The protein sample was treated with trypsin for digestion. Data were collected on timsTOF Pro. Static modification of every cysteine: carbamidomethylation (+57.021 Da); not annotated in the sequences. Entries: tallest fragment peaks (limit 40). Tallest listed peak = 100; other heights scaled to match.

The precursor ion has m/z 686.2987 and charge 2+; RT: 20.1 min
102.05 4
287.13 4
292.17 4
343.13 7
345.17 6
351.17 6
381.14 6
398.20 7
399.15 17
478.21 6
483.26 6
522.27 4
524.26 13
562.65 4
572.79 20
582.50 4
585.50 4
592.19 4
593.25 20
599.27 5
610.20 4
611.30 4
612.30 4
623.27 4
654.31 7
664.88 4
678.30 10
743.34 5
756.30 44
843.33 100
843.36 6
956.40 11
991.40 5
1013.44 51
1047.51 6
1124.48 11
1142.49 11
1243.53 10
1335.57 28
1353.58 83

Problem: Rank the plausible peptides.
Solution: QTEGLSYDDESK
Estimated probability: 0.99
Could also be: none close

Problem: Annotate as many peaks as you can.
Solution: y7+ (843.33), y9+ (1013.44), y6+ (756.30), y5+ (593.25), b4-NH3+ (399.15), y10+ (1142.49), y10-H2O+ (1124.48), y11+ (1243.53), y4+ (478.21), y3-H2O+ (345.17), b9-H2O+ (991.40)

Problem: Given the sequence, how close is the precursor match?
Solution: The theoretical value, m/z 686.2992, yields a relative error of -0.7 ppm.

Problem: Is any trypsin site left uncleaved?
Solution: No, none.

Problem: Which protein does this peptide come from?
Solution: ferroxidase (f5, A0A1S3NXF1, Salmo salar), residues 1503 to 1514; number of other genes with the same peptide: 1.